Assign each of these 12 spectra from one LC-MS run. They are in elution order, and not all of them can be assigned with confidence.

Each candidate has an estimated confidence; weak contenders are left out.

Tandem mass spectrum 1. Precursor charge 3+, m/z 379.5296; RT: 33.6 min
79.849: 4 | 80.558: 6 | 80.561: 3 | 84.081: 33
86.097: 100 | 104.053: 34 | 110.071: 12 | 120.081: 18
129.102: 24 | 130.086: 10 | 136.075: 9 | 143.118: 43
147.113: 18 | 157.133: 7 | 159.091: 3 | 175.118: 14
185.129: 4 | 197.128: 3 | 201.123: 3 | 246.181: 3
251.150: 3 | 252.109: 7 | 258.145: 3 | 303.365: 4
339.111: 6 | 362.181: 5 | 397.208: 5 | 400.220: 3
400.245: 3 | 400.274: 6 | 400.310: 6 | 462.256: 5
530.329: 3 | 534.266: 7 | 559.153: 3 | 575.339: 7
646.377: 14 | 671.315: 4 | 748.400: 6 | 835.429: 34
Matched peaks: 147.113 [y1], 397.208 [y3], 534.266 [y4], 748.400 [y6], 835.429 [y7], 129.102 [y1-H2O], 130.086 [y1-NH3], 201.123 [internal IS], 251.150 [internal LH], 258.145 [internal GIS], 84.081 [immonium K-NH3], 86.097 [immonium L/I], 104.053 [immonium M], 110.071 [immonium H], 136.075 [immonium Y]
Candidate peptides:
#1 MGISTLHSYK, firm, 99%
Calculated mass: 1135.5696 Da
Precursor neutral mass: 1135.567 Da

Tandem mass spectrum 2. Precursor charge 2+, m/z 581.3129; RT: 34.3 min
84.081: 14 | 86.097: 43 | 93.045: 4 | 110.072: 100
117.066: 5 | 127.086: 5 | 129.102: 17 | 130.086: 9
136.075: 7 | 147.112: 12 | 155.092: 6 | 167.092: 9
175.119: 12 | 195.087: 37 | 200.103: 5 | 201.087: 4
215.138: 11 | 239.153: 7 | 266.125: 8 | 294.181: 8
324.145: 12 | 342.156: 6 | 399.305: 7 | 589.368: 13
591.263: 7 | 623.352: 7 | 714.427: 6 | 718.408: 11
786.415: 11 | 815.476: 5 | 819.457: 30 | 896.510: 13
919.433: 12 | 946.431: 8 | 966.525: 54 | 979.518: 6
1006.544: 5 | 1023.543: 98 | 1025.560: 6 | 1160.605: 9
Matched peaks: 175.119 [y1], 589.368 [y5], 718.408 [y6], 819.457 [y7], 966.525 [y8], 1023.543 [y9], 195.087 [b2], 342.156 [b3], 324.145 [b3-H2O], 167.092 [a2], 1160.605 [precursor], 215.138 [internal IT], 86.097 [immonium L/I], 110.072 [immonium H]
Candidate peptides:
#1 HGFTETVITR via the M+1 peak, good, 85%
Calculated mass: 1159.5986 Da
Precursor neutral mass: 1160.611 Da (M+1 peak)

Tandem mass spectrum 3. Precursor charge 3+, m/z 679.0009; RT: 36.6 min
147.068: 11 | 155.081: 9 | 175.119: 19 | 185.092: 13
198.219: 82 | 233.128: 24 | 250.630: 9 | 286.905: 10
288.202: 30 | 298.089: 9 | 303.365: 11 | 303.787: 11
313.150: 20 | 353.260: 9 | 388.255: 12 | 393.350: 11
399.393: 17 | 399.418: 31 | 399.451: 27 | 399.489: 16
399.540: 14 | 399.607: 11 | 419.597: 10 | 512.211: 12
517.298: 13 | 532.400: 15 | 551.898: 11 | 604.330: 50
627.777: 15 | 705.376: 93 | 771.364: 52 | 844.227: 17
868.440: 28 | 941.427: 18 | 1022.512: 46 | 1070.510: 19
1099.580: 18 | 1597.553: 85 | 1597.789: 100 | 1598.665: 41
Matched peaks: 388.255 [y3], 517.298 [y4], 604.330 [y5], 705.376 [y6], 868.440 [y7], 1022.512 [y9], 771.364 [b7], 1070.510 [b10], 313.150 [b3-NH3]
Candidate peptides:
#1 SNKPNTEIEGPYTSEQLK, good, 90%
Calculated mass: 2033.9906 Da
Precursor neutral mass: 2033.981 Da

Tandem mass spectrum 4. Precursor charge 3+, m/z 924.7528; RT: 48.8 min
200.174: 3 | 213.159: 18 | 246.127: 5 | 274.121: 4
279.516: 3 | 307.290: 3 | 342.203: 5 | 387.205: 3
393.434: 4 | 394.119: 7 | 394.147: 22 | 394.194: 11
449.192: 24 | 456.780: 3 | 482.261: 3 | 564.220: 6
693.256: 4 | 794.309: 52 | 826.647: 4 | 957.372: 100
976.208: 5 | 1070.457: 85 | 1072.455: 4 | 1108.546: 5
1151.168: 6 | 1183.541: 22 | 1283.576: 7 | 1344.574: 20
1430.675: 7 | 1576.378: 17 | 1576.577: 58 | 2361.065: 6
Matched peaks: 449.192 [y3], 564.220 [y4], 693.256 [y5], 794.309 [y6], 957.372 [y7], 1070.457 [y8], 1183.541 [y9], 213.159 [b2], 342.203 [b3], 482.261 [b5-H2O], 246.127 [internal LC[+57.0215]-CO], 274.121 [internal LC[+57.0215]], 387.205 [internal LC[+57.0215]I]
Candidate peptides:
#1 LVEASEQKDDSNLC[+57.0215]IIYTEDNC[+57.0215]R, good, 90%
Calculated mass: 2771.2378 Da
Precursor neutral mass: 2771.237 Da

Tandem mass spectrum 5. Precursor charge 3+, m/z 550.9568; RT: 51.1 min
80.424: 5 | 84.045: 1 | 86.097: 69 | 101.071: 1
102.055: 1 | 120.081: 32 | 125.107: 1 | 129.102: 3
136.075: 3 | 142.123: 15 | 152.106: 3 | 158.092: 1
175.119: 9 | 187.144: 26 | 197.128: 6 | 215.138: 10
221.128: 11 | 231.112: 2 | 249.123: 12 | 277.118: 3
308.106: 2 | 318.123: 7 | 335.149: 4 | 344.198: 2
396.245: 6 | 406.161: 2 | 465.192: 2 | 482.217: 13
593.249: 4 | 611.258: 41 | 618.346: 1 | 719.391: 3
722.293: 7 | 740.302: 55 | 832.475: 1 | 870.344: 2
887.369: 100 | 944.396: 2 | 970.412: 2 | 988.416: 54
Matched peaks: 618.346 [y5], 719.391 [y6], 832.475 [y7], 215.138 [b2], 129.102 [y1-H2O], 197.128 [b2-H2O], 187.144 [a2], 84.045 [immonium E-H2O], 86.097 [immonium L/I], 101.071 [immonium Q], 102.055 [immonium E], 136.075 [immonium Y]
Candidate peptides:
#1 TLAGDTPYITTEQLK, good, 90%
Calculated mass: 1649.8512 Da
Precursor neutral mass: 1649.849 Da
Probable co-eluting peptide: ITFEEFC[+57.0215]R (2+), giving 175.119 [y1], 335.149 [y2], 482.217 [y3], 611.258 [y4], 740.302 [y5], 887.369 [y6], 988.416 [y7]

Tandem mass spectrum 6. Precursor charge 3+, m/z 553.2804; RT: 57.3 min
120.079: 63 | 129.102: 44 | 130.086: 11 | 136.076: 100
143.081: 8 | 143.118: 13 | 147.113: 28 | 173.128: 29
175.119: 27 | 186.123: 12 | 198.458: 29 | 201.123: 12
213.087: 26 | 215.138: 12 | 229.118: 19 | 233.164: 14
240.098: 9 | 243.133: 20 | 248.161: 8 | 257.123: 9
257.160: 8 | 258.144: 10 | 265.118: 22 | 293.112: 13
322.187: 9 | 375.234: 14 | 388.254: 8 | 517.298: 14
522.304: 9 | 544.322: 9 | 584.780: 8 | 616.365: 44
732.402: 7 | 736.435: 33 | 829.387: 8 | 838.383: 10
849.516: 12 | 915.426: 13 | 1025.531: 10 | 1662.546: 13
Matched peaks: 147.113 [y1], 388.254 [y3], 517.298 [y4], 616.365 [y5], 293.112 [b2], 129.102 [y1-H2O], 130.086 [y1-NH3], 257.160 [y2-H2O], 258.144 [y2-NH3], 265.118 [a2], 136.076 [immonium Y]
Candidate peptides:
#1 YELEYGSSIVEIQK, good, 90%
Calculated mass: 1656.8247 Da
Precursor neutral mass: 1656.819 Da

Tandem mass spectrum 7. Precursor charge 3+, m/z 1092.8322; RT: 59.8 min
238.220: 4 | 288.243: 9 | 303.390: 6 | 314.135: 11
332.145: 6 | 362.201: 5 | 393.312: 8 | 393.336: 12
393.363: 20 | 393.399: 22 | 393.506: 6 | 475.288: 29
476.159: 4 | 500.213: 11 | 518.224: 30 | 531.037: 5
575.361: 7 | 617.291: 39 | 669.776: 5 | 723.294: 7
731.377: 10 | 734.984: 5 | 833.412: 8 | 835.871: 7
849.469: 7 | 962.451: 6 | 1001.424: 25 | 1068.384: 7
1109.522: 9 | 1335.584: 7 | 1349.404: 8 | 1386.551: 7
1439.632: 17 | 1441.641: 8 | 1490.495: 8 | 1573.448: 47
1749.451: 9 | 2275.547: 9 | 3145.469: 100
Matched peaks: 833.412 [y7], 962.451 [y8], 1109.522 [y9], 1439.632 [y12], 1335.584 [y11-NH3]
Candidate peptides:
#1 SASSIYQATGNTNSNDIISQDFESNQSLER, tentative, 60%
Precursor neutral mass: 3275.475 Da

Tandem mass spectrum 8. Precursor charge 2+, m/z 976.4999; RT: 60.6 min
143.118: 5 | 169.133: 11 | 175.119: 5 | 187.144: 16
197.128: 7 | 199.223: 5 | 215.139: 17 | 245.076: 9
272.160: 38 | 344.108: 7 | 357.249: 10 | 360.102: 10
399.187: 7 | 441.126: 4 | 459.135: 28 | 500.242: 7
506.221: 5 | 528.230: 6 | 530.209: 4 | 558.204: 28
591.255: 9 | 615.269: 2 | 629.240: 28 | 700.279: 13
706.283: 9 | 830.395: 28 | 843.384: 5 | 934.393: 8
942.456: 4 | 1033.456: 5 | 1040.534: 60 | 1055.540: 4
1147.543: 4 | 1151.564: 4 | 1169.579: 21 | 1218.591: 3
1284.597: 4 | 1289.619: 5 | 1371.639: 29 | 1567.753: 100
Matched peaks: 175.119 [y1], 506.221 [y4], 830.395 [y7], 1040.534 [y9], 1169.579 [y10], 1284.597 [y11], 1371.639 [y12], 1567.753 [y14], 215.139 [b2], 272.160 [b3], 1151.564 [y10-H2O], 197.128 [b2-H2O], 187.144 [a2], 245.076 [internal DE], 399.187 [internal PVSD], 528.230 [internal PVSDE]
Candidate peptides:
#1 TLGIPVSDEPLPQVSEDR, firm, 99%
Calculated mass: 1950.9898 Da
Precursor neutral mass: 1950.985 Da

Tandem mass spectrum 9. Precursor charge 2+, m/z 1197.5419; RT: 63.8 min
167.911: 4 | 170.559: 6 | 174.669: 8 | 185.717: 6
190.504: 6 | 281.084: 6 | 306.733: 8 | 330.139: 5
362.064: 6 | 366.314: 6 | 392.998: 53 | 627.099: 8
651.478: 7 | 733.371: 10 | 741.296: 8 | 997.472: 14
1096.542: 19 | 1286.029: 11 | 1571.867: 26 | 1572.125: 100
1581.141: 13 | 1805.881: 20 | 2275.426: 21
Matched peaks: 733.371 [y6], 997.472 [y8], 1096.542 [y9], 1805.881 [y16]
Candidate peptides:
#1 TQEDDPNANEALVTYEANMIR, tentative, 60%
Precursor neutral mass: 2393.069 Da

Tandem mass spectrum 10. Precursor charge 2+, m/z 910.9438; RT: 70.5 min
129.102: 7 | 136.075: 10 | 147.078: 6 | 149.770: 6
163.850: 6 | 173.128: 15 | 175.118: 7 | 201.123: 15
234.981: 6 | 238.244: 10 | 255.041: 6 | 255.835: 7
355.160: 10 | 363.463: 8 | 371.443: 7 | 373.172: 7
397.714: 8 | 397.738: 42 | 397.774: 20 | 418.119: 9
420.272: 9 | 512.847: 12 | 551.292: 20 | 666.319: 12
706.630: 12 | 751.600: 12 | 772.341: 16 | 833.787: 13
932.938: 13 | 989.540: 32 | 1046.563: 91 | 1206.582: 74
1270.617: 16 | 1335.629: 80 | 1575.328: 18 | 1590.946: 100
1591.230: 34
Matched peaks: 175.118 [y1], 551.292 [y5], 666.319 [y6], 989.540 [y9], 1046.563 [y10], 1206.582 [y11], 1335.629 [y12], 201.123 [b2], 373.172 [b4], 355.160 [b4-H2O], 173.128 [a2]
Candidate peptides:
#1 SLDGIEC[+57.0215]GPLLDTFGAR, firm, 99%
Calculated mass: 1819.8774 Da
Precursor neutral mass: 1819.873 Da

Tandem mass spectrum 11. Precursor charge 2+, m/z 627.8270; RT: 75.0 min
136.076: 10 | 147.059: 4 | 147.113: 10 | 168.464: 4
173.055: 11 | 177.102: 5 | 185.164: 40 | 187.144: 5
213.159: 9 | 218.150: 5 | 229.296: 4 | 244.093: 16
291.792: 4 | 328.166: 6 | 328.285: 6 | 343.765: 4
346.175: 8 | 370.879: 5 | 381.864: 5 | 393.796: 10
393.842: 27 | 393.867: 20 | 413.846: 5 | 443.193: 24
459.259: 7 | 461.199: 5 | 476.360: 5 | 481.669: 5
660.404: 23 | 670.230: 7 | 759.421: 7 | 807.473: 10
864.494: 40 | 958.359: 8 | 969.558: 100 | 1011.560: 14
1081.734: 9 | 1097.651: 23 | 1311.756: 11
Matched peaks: 660.404 [y6], 807.473 [y7], 864.494 [y8], 1011.560 [y9], 173.055 [b2], 244.093 [b3]
Candidate peptides:
#1 DGAFGFTTLLGR, good, 90%
Calculated mass: 1253.6404 Da
Precursor neutral mass: 1253.639 Da

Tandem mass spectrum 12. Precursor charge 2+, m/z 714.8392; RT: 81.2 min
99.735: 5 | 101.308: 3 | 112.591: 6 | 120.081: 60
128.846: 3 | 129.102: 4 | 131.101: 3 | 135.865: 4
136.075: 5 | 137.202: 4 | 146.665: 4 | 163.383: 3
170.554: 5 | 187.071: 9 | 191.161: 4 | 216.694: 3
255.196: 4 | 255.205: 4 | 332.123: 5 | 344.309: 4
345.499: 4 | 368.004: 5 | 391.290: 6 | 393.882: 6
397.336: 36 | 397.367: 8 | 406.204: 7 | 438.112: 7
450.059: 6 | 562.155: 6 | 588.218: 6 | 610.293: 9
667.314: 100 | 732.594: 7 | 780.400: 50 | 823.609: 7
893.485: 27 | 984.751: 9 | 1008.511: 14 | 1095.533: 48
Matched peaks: 406.204 [y4], 610.293 [y6], 667.314 [y7], 780.400 [y8], 893.485 [y9], 1008.511 [y10], 1095.533 [y11], 187.071 [b2], 120.081 [immonium F]
Candidate peptides:
#1 DAFSDLLGGFGSSR, firm, 99%
Calculated mass: 1427.6681 Da
Precursor neutral mass: 1427.664 Da

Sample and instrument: Sample from Schistosoma mansoni. Dissected worm fragments were sonicated, denatured with RapiGest, reduced, alkylated and trypsin-digested; 700 ng of peptides per run were separated over a 90 min gradient on a Q Exactive HF in positive mode with Top16 DDA. The proteins underwent trypsin digestion. The experiment used Q Exactive HF as its mass spectrometer.